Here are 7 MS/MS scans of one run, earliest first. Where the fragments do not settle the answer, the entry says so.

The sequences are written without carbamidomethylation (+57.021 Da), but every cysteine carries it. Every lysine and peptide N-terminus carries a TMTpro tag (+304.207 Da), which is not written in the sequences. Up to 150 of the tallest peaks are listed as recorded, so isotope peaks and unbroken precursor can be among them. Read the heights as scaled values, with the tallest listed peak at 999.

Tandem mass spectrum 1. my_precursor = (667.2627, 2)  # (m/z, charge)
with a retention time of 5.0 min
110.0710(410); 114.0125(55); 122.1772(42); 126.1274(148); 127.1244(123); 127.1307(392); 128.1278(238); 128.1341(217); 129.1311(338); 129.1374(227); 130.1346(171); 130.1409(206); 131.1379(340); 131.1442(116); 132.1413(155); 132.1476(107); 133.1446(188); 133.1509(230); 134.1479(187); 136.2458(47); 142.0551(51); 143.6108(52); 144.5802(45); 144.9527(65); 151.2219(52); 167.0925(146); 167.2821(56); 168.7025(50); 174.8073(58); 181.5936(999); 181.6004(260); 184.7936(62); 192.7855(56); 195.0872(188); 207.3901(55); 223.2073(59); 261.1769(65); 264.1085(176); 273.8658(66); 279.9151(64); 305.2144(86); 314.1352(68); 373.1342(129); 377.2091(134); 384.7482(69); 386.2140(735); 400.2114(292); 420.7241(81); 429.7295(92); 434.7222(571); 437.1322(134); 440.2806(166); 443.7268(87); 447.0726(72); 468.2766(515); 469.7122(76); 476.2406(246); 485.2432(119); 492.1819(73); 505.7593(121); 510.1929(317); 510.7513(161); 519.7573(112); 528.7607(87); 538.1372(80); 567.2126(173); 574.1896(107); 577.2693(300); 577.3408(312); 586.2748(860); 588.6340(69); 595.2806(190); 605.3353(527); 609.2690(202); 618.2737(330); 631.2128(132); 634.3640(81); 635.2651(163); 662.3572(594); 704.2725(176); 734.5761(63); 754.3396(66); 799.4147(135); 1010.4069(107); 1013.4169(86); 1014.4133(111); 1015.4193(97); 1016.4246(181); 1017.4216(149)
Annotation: b(3) (662.3572) | b(5)-H2O²⁺ (434.7222) | b(2) (605.3353) | b(1) (468.2766) | immonium H (110.0710) | tag reporter (127.1307) | tag reporter (131.1379) | tag reporter (129.1311) | precursor-H3PO4²⁺ (618.2737) | a(2) (577.3408) | b(4)²⁺ (400.2114) | tag reporter (128.1278) | tag reporter (133.1509) | tag reporter (129.1374) | tag reporter (128.1341) | tag reporter (130.1409) | tag reporter (133.1446) | tag reporter (134.1479) | tag reporter (130.1346) | a(1) (440.2806) | precursor-CH4SO²⁺ (635.2651) | tag reporter (132.1413) | tag reporter (126.1274) | b(4) (799.4147) | y(4)-H3PO4 (437.1322) | y(6)-H3PO4 (631.2128) | tag reporter (127.1244) | tag reporter (131.1442) | y(5)-H3PO4 (574.1896) | tag reporter (132.1476) | b(5)²⁺ (443.7268) | intact tag (305.2144) | a(3) (634.3640)
ID: YHGHSM[Oxidation]S[Phospho]D (80%); else YHGHS[Phospho]M[Oxidation]SD (15%)
Observed mass: 1332.511 Da

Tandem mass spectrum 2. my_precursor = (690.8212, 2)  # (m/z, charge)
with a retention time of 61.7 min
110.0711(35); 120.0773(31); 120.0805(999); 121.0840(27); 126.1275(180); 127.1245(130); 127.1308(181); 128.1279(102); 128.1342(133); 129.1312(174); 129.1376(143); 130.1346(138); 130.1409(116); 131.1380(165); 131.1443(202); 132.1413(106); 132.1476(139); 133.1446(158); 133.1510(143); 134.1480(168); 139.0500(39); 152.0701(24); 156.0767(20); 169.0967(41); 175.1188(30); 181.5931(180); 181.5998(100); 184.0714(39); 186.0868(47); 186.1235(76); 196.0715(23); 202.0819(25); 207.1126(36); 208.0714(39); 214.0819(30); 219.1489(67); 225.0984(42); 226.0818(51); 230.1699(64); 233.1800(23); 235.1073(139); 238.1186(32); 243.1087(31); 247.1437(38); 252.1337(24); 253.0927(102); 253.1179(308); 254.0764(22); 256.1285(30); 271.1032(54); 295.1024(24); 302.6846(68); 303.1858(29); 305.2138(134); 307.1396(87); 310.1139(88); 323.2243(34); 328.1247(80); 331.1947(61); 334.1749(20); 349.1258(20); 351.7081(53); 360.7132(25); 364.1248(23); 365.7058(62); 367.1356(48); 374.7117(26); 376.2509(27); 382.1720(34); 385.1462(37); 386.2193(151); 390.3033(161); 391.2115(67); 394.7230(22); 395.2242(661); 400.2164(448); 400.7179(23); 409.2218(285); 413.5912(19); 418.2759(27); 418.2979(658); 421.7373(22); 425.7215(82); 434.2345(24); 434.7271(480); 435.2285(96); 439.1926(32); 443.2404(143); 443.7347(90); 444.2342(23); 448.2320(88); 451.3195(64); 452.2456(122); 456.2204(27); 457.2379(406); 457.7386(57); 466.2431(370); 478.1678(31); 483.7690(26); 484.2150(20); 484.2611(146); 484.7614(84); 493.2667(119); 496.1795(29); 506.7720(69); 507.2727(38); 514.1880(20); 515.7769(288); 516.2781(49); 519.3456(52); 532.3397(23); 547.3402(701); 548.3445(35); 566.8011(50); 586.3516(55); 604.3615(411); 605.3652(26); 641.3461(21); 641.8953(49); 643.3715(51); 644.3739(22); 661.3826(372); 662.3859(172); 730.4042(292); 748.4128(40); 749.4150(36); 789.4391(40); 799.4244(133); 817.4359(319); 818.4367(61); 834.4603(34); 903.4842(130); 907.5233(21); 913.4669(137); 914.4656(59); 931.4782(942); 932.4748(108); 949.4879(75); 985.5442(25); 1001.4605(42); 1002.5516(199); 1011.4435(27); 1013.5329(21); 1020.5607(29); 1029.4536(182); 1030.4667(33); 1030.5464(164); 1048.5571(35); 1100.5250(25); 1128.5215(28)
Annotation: immonium F (120.0805) | b(7)-H3PO4 (931.4782) | b(2) (547.3402) | b(1) (418.2979) | b(3) (604.3615) | b(4) (661.3826) | b(6)-H3PO4 (817.4359) | y(2) (253.1179) | b(5)-H2O (730.4042) | tag reporter (131.1443) | b(7) (1029.4536) | tag reporter (127.1308) | tag reporter (126.1275) | tag reporter (129.1312) | b(4) 13C (662.3859) | tag reporter (134.1480) | tag reporter (131.1380) | b(8)-H3PO4 (1030.5464) | a(1) (390.3033) | tag reporter (133.1446) | tag reporter (129.1376) | tag reporter (133.1510) | y(2)-H2O (235.1073) | tag reporter (132.1476) | tag reporter (130.1346) | intact tag (305.2138) | tag reporter (128.1342) | tag reporter (127.1245) | tag reporter (130.1409) | b(7)-H3PO4 13C (932.4748) | tag reporter (132.1413) | tag reporter (128.1279) | int VF-CO (219.1489) | b(6)-H3PO4 13C (818.4367) | b(3)-H2O (586.3516) | a(2) (519.3456) | b(4)-H2O (643.3715) | a(7) (1001.4605) | b(5) (748.4128) | int GGS-H2O (184.0714) | int VF (247.1437) | b(5) 13C (749.4150) | b(2) 13C (548.3445) | b(8) (1128.5215) | immonium F 13C (121.0840) | b(7)-H2O (1011.4435) | b(3) 13C (605.3652) | a(8) (1100.5250) | int GGS (202.0819) | b(4)-H2O 13C (644.3739) | y(3)-H2O (334.1749)
ID: IEGGSS[Phospho]NVFS (85%); else IEGGS[Phospho]SNVFS (15%)
Observed mass: 1379.628 Da

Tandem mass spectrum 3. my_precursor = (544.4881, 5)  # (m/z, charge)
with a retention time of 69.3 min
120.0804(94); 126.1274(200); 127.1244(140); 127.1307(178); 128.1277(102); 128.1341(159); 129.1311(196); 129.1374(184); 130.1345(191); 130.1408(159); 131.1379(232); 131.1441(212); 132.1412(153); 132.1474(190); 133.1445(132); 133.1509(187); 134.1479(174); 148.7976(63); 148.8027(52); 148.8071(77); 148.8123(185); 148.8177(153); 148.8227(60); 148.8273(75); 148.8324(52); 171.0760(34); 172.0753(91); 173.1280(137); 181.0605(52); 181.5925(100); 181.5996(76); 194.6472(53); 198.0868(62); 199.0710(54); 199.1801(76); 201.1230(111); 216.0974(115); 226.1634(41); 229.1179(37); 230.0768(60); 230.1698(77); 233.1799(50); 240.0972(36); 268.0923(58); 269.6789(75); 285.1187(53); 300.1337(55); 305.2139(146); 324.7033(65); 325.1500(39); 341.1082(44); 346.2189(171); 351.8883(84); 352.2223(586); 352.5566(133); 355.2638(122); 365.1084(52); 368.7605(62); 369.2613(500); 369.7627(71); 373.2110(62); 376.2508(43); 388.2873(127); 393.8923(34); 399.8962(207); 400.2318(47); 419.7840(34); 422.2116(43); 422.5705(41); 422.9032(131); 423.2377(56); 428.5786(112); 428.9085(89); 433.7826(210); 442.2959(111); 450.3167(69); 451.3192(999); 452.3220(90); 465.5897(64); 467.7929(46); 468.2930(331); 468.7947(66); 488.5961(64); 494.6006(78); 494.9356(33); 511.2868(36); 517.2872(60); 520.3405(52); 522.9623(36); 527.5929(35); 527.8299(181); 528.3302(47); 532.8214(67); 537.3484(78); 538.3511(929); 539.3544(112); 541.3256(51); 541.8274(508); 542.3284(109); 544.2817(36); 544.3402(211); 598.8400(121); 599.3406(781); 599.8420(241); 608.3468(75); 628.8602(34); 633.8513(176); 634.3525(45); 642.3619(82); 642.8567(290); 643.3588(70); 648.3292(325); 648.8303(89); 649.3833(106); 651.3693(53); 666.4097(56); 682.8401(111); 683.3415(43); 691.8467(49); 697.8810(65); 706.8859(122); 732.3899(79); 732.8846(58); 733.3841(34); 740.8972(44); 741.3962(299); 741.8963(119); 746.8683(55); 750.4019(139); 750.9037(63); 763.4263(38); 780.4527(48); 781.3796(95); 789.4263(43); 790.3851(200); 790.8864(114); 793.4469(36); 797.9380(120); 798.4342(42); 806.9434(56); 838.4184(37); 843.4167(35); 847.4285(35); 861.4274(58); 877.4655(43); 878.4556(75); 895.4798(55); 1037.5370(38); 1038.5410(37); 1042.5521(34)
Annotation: y(1) (451.3192) | y(2) (538.3511) | b(5)-H3PO4²⁺ (599.3406) | b(4)-H3PO4²⁺ (541.8274) | b(1)²⁺ (369.2613) | b(3)-H3PO4²⁺ (468.2930) | b(5)²⁺ (648.3292) | b(6)-H3PO4²⁺ (642.8567) | b(5)-H3PO4²⁺ 13C (599.8420) | tag reporter (131.1379) | tag reporter (131.1441) | b(2)²⁺ (433.7826) | b(8)-H2O²⁺ (790.3851) | tag reporter (126.1274) | tag reporter (129.1311) | tag reporter (130.1345) | tag reporter (132.1474) | tag reporter (133.1509) | tag reporter (129.1374) | tag reporter (127.1307) | tag reporter (134.1479) | tag reporter (130.1408) | tag reporter (128.1341) | tag reporter (132.1412) | intact tag (305.2139) | tag reporter (127.1244) | b(8)-H3PO4²⁺ (750.4019) | int SL-CO (173.1280) | tag reporter (133.1445) | b(7)-H3PO4²⁺ (706.8859) | int SQ (216.0974) | b(8)-H2O²⁺ 13C (790.8864) | y(2) 13C (539.3544) | b(6)-H2O²⁺ (682.8401) | int SL (201.1230) | b(4)-H3PO4²⁺ 13C (542.3284) | y(3)-NH3 (649.3833) | tag reporter (128.1277) | immonium F (120.0804) | y(1) 13C (452.3220) | b(5)²⁺ 13C (648.8303) | y(5)-NH3 (878.4556) | y(2)²⁺ (269.6789) | b(1)²⁺ 13C (369.7627) | b(6)-H3PO4²⁺ 13C (643.3588) | b(3)-H3PO4²⁺ 13C (468.7947) | y(3)-H2O²⁺ (324.7033) | b(8)-H3PO4²⁺ 13C (750.9037) | int SQ-H2O (198.0868) | int N[Deamidated]N (230.0768) | b(3)²⁺ (517.2872) | y(3) (666.4097) | b(9)-H3PO4²⁺ (806.9434) | y(5) (895.4798) | b(7)-H2O²⁺ (746.8683) | y(2)-H2O (520.3405) | b(6)²⁺ (691.8467) | y(4) (780.4527) | y(5)-H2O (877.4655) | b(6)-H2O²⁺ 13C (683.3415) | y(1)²⁺ (226.1634) | y(4)-NH3 (763.4263) | int IN[Deamidated] (229.1179)
ID: KES[Phospho]FDSQSLIN[Deamidated]NQSK (90%)
Observed mass: 2717.404 Da

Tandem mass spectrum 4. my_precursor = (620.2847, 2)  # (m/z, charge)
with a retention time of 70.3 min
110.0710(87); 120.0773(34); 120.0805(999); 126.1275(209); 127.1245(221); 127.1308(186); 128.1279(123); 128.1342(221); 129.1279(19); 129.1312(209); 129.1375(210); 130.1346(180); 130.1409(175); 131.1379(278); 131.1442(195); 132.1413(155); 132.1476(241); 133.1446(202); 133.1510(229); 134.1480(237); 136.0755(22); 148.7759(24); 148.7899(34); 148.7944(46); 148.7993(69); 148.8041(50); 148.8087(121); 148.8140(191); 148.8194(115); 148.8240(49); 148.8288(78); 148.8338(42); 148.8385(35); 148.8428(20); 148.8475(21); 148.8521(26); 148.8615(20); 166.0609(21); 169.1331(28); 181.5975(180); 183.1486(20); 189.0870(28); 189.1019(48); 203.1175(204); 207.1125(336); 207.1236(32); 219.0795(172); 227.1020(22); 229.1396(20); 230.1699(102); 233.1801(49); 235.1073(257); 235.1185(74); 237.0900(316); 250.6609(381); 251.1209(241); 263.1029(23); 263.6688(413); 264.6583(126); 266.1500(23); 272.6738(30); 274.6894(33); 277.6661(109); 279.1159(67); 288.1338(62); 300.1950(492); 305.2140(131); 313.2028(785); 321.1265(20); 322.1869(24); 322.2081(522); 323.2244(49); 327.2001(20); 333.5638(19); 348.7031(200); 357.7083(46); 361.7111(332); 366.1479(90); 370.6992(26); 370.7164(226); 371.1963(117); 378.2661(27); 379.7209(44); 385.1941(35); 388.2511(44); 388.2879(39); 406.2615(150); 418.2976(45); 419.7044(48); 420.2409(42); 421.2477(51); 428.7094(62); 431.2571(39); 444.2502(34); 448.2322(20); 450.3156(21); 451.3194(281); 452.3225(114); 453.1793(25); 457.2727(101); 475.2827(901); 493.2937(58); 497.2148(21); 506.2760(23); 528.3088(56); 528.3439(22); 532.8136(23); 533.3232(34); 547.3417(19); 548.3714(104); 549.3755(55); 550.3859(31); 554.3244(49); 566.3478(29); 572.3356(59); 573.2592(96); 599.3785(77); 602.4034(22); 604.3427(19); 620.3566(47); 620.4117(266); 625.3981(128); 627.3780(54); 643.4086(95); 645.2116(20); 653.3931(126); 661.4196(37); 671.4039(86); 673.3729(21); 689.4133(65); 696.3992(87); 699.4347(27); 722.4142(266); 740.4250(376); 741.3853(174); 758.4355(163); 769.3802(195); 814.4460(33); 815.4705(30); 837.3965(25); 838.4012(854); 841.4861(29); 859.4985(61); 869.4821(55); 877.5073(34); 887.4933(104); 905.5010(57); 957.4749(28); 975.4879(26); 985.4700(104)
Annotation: immonium F (120.0805) | b(2)-H3PO4 (475.2827) | b(5)-H2O (838.4012) | y(2) (237.0900) | tag reporter (131.1379) | tag reporter (132.1476) | tag reporter (134.1480) | tag reporter (133.1510) | tag reporter (127.1245) | tag reporter (128.1342) | tag reporter (129.1375) | tag reporter (129.1312) | tag reporter (126.1275) | tag reporter (133.1446) | tag reporter (131.1442) | b(4) (769.3802) | tag reporter (127.1308) | tag reporter (130.1346) | tag reporter (130.1409) | a(4) (741.3853) | y(2)-H2O (219.0795) | b(5)-H3PO4 (758.4355) | tag reporter (132.1413) | b(1) (406.2615) | intact tag (305.2140) | tag reporter (128.1279) | b(6)-H2O (985.4700) | b(2) (573.2592) | y(3)-H2O (366.1479) | b(4)-H3PO4 (671.4039) | b(3)-H3PO4 (572.3356) | b(6)-H3PO4 (905.5010) | a(1) (378.2661) | y(4)-H2O (453.1793) | tag reporter (129.1279)
ID: TS[Phospho]PVSFMS (99%)
Observed mass: 1238.555 Da

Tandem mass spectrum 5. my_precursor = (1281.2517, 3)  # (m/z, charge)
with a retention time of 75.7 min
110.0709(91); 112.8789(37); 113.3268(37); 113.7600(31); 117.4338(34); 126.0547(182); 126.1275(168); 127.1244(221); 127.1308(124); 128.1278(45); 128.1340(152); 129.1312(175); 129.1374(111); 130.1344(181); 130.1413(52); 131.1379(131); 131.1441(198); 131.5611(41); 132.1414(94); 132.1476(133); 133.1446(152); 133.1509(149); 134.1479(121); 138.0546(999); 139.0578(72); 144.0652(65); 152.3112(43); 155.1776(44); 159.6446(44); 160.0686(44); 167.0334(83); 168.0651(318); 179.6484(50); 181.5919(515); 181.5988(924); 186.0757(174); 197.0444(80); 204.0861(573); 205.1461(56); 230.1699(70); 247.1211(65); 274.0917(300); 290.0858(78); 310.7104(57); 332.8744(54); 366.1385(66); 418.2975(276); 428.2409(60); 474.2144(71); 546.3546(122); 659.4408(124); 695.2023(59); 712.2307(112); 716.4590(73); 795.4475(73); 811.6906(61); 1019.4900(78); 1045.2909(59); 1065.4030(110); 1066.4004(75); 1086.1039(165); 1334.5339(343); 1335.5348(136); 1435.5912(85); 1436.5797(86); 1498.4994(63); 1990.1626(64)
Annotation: y(13) (1334.5339) | b(1) (418.2975) | tag reporter (127.1244) | tag reporter (131.1441) | tag reporter (130.1344) | tag reporter (129.1312) | tag reporter (126.1275) | tag reporter (128.1340) | tag reporter (133.1446) | tag reporter (133.1509) | y(13) 13C (1335.5348) | tag reporter (132.1476) | tag reporter (131.1379) | tag reporter (127.1308) | b(3) (659.4408) | b(2) (546.3546) | tag reporter (134.1479) | y(5) (712.2307) | tag reporter (129.1374) | y(10) (1065.4030) | tag reporter (132.1414) | immonium H (110.0709) | y(14) (1435.5912) | y(10) 13C (1066.4004) | b(4) (716.4590) | y(5)-NH3 (695.2023) | tag reporter (130.1413) | tag reporter (128.1278)
ID: LQLGTS[Phospho]QEGQGQTGSHGELLTPTAGGPAAGCCCR isolated at M+1 (25%); else LQLGT[Phospho]SQEGQGQTGSHGELLTPTAGGPAAGCCCR isolated at M+1 (15%); else LQLGTSQEGQGQTGS[Phospho]HGELLTPTAGGPAAGCCCR isolated at M+1 (10%)
Observed mass: 3840.733 Da (M+1 peak)

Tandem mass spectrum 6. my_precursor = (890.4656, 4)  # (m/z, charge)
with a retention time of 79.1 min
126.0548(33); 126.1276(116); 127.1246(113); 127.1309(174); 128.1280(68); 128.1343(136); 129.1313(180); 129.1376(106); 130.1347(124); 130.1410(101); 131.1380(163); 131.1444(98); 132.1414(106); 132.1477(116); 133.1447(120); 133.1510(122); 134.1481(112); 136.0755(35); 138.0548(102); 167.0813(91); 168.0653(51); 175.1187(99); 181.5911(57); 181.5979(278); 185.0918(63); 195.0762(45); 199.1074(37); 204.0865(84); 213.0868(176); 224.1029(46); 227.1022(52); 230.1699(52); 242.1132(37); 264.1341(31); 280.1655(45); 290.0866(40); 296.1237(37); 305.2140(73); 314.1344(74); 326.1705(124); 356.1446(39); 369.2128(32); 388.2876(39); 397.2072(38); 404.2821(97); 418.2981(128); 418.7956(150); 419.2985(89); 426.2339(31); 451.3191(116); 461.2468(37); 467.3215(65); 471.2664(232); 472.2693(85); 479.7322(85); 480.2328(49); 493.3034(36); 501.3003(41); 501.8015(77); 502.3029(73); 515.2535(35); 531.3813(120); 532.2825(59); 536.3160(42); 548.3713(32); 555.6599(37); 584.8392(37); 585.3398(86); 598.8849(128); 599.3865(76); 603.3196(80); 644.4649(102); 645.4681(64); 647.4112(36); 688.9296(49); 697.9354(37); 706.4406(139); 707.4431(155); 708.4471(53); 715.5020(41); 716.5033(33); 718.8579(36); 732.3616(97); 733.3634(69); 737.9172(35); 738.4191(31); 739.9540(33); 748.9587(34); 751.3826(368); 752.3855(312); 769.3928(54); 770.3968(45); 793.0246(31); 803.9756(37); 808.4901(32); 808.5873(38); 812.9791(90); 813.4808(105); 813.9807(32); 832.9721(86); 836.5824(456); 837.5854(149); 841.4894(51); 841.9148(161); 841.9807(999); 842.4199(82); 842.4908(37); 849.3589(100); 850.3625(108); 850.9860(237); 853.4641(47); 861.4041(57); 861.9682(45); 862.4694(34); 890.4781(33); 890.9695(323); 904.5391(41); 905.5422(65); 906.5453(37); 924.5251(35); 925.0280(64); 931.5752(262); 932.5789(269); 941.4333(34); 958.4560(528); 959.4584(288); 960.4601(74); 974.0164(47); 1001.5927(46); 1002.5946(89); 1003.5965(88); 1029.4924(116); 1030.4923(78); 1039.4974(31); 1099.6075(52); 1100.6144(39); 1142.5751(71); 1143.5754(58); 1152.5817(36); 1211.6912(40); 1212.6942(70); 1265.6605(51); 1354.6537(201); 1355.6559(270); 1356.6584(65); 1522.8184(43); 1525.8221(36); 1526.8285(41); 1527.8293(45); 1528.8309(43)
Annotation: y(9) (958.4560) | b(2) (836.5824) | y(9) 13C (959.4584) | y(13) 13C (1355.6559) | y(13) (1354.6537) | tag reporter (129.1313) | tag reporter (127.1309) | tag reporter (131.1380) | y(16)²⁺ (841.9148) | b(2)²⁺ (418.7956) | b(2) 13C (837.5854) | tag reporter (128.1343) | b(6)-H3PO4²⁺ (598.8849) | tag reporter (130.1347) | int PDL (326.1705) | tag reporter (133.1510) | tag reporter (133.1447) | y(10) (1029.4924) | tag reporter (132.1477) | tag reporter (126.1276) | tag reporter (127.1246) | tag reporter (134.1481) | tag reporter (132.1414) | tag reporter (129.1376) | b(10)-H3PO4²⁺ 13C (813.4808) | tag reporter (130.1410) | y(1) (175.1187) | tag reporter (131.1444) | b(1) (404.2821) | y(7) (732.3616) | b(10)-H3PO4²⁺ (812.9791) | b(2)²⁺ 13C (419.2985) | y(9)²⁺ (479.7322) | y(16)²⁺ 13C (842.4199) | y(6) (603.3196) | y(10) 13C (1030.4923) | b(6)-H3PO4²⁺ 13C (599.3865) | y(9) 13C2 (960.4601) | intact tag (305.2140) | y(11) (1142.5751) | y(7) 13C (733.3634) | tag reporter (128.1280) | y(13) 13C2 (1356.6584) | b(3)²⁺ (467.3215) | y(5) (532.2825) | y(11) 13C (1143.5754) | y(8) (861.4041) | b(11)-H3PO4²⁺ (841.4894) | y(9)²⁺ 13C (480.2328) | b(13)-NH3²⁺ (974.0164) | int GPS-H2O (224.1029) | b(10)²⁺ (861.9682) | int PEE (356.1446) | a(2) (808.5873) | int PDLA (397.2072) | int GPS (242.1132) | y(4) (461.2468) | b(8)-H3PO4²⁺ (697.9354) | b(7)-H3PO4²⁺ (647.4112) | y(10)²⁺ (515.2535) | b(8)-H2O²⁺ (737.9172) | b(10)²⁺ 13C (862.4694) | y(9)-NH3 (941.4333) | b(10)-H3PO4²⁺ 13C2 (813.9807) | int PSLQ (426.2339) | b(8)-H2O²⁺ 13C (738.4191)
ID: VKPPPS[Phospho]PTTEGPSLQPDLAPEEAAGTQR (99%)
Observed mass: 3557.833 Da

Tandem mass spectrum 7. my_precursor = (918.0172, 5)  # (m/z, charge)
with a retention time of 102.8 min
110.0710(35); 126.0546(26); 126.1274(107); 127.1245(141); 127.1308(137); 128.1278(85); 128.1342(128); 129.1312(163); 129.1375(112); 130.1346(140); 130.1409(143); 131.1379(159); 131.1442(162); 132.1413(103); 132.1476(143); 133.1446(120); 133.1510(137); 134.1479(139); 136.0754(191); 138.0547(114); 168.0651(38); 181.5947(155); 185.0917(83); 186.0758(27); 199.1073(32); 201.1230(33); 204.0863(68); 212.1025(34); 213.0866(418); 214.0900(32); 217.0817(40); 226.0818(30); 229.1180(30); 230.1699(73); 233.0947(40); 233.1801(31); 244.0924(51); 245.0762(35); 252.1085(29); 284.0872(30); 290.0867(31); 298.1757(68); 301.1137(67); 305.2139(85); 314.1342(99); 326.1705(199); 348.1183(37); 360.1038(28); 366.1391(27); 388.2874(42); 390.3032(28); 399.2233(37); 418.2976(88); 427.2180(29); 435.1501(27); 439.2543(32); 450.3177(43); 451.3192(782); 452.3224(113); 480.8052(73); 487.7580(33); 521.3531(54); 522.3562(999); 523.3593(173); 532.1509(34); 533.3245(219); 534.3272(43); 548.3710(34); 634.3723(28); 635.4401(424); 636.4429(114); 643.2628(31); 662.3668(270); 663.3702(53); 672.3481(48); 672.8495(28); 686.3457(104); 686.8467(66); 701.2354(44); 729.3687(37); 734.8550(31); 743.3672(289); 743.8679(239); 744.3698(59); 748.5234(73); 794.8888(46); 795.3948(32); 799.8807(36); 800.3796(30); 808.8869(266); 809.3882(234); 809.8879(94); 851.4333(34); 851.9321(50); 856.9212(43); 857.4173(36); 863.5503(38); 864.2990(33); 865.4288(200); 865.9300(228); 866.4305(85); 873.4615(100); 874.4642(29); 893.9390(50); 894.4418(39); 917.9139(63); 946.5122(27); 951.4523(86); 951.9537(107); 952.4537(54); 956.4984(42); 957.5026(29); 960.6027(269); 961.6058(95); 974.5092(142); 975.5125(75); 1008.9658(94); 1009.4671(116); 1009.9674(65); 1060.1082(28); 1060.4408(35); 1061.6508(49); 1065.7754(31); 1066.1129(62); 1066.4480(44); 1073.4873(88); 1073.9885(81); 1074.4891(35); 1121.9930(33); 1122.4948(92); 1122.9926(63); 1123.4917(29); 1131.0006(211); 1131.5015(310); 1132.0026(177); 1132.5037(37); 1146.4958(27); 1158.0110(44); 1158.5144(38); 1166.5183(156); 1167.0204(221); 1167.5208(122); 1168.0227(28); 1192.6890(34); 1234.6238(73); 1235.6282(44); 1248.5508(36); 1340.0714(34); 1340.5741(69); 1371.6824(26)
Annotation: y(2) (522.3562) | y(1) (451.3192) | y(3) (635.4401) | int PD (213.0866) | b(17)²⁺ 13C (1131.5015) | b(10)²⁺ (743.3672) | b(3) (662.3668) | y(6) (960.6027) | b(11)²⁺ (808.8869) | b(10)²⁺ 13C (743.8679) | b(11)²⁺ 13C (809.3882) | b(12)²⁺ 13C (865.9300) | b(18)²⁺ 13C (1167.0204) | b(2) (533.3245) | b(17)²⁺ (1131.0006) | b(12)²⁺ (865.4288) | int PDI (326.1705) | immonium Y (136.0754) | b(17)²⁺ 13C2 (1132.0026) | y(2) 13C (523.3593) | tag reporter (129.1312) | tag reporter (131.1442) | tag reporter (131.1379) | b(18)²⁺ (1166.5183) | tag reporter (130.1409) | tag reporter (132.1476) | b(6) (974.5092) | tag reporter (127.1245) | tag reporter (130.1346) | tag reporter (134.1479) | tag reporter (133.1510) | tag reporter (127.1308) | tag reporter (128.1342) | b(18)²⁺ 13C2 (1167.5208) | tag reporter (133.1446) | b(15)²⁺ 13C (1009.4671) | y(3) 13C (636.4429) | y(1) 13C (452.3224) | tag reporter (129.1375) | b(14)²⁺ 13C (951.9537) | tag reporter (126.1274) | b(9)²⁺ (686.3457) | tag reporter (132.1413) | b(5) (873.4615) | int TPD (314.1342) | y(6) 13C (961.6058) | b(15)²⁺ (1008.9658) | b(11)²⁺ 13C2 (809.8879) | b(17)-NH3²⁺ (1122.4948) | b(16)²⁺ (1073.4873) | b(1) (418.2976) | b(14)²⁺ (951.4523) | tag reporter (128.1278) | intact tag (305.2139) | b(12)²⁺ 13C2 (866.4305) | int PD-CO (185.0917) | b(16)²⁺ 13C (1073.9885) | b(6) 13C (975.5125) | y(6)²⁺ (480.8052) | b(8) (1234.6238) | y(4) (748.5234) | b(21)-H3PO4²⁺ 13C (1340.5741) | int EGN (301.1137) | b(9)²⁺ 13C (686.8467) | b(15)²⁺ 13C2 (1009.9674) | b(17)-NH3²⁺ 13C (1122.9926) | b(10)²⁺ 13C2 (744.3698) | b(14)²⁺ 13C2 (952.4537) | b(3) 13C (663.3702) | int NE (244.0924) | b(13)²⁺ (893.9390) | y(7) (1061.6508) | b(8) 13C (1235.6282) | b(18)-NH3²⁺ (1158.0110) | b(12)-NH3²⁺ (856.9212) | b(2) 13C (534.3272) | b(6)-H2O (956.4984) | int MT (233.0947) | int SE (217.0817) | b(13)²⁺ 13C (894.4418) | y(5) (863.5503) | b(18)-NH3²⁺ 13C (1158.5144) | b(17)²⁺ 13C3 (1132.5037) | b(12)-NH3²⁺ 13C (857.4173) | b(11)-H2O²⁺ (799.8807) | int DE (245.0762) | b(16)²⁺ 13C2 (1074.4891) | immonium H (110.0710) | y(8) (1192.6890) | b(21)-H3PO4²⁺ (1340.0714) | int PN (212.1025) | b(17)-H2O²⁺ (1121.9930) | int EV-CO (201.1230) | int PDIL (439.2543) | int TP (199.1073) | int PD 13C (214.0900) | b(10)-NH3²⁺ (734.8550) | int PYHNM (643.2628) | b(11)-H2O²⁺ 13C (800.3796) | int EV (229.1180) | int NE-H2O (226.0818) | b(17)-NH3²⁺ 13C2 (1123.4917) | b(5) 13C (874.4642) | b(6)-H2O 13C (957.5026) | int HN (252.1085) | int TPDI (427.2180) | b(18)²⁺ 13C3 (1168.0227) | a(3) (634.3723) | a(1) (390.3032) | int DDE (360.1038) | a(6) (946.5122) | b(9) (1371.6824)
ID: IDEPNTPYHNMIGDDEDAYS[Phospho]DSEGNEVMTPDILAK isolated at M+2 (50%); else IDEPNTPYHNMIGDDEDAYSDS[Phospho]EGNEVMTPDILAK isolated at M+2 (25%); else IDEPNTPYHNMIGDDEDAY[Phospho]SDSEGNEVMTPDILAK isolated at M+2 (25%)
Observed mass: 4585.050 Da (M+2 peak)

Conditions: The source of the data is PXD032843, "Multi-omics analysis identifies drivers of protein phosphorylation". Taxonomy: Mus musculus. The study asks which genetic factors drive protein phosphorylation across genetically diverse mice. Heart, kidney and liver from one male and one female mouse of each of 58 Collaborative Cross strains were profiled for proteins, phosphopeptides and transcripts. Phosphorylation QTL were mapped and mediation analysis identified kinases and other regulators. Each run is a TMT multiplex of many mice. Protein digestion was performed with trypsin. Fragmentation by HCD.